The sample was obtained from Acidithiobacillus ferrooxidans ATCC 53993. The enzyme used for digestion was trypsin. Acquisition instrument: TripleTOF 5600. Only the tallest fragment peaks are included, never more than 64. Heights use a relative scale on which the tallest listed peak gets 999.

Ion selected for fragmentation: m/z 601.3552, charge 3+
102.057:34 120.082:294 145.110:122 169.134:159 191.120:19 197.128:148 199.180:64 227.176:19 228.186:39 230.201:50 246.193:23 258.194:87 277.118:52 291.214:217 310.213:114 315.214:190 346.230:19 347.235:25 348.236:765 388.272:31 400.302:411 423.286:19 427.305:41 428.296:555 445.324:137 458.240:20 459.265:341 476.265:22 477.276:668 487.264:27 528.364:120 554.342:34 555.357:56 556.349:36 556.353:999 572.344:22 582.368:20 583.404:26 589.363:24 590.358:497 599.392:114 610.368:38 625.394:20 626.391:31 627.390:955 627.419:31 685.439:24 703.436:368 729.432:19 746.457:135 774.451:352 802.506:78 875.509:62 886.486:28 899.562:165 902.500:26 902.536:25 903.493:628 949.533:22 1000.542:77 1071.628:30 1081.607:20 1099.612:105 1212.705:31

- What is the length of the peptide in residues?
  14 residues in total.

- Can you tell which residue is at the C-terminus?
  Lysine [K].

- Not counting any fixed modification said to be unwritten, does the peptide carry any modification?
  Affirmative: an iTRAQ 4-plex tag on the N-terminus and an iTRAQ 4-plex tag on K14.

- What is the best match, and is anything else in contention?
  [+144.1021]-LGIQAFEPVLIEGK[+144.1021], probability 99%

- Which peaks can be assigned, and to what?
  120.082	imm F
169.134	internal PV-CO
197.128	internal PV
230.201	a1
258.194	b1
277.118	internal FE
291.214	y1
315.214	b2
348.236	y2
400.302	a3
428.296	b3
459.265	y3-H2O
477.276	y3
556.353	b4
572.344	y4-H2O
590.358	y4
599.392	a5
610.368	b5-NH3
627.390	b5
685.439	y5-H2O
703.436	y5
746.457	a6
774.451	b6
802.506	y6
875.509	a7
886.486	b7-NH3
899.562	y7
903.493	b7
1000.542	b8
1071.628	a9
1081.607	b9-H2O
1099.612	b9
1212.705	b10

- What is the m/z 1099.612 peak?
  What appears at m/z 1099.612 is b9, namely the first 9 residues (LGIQAFEPV), charge 1+.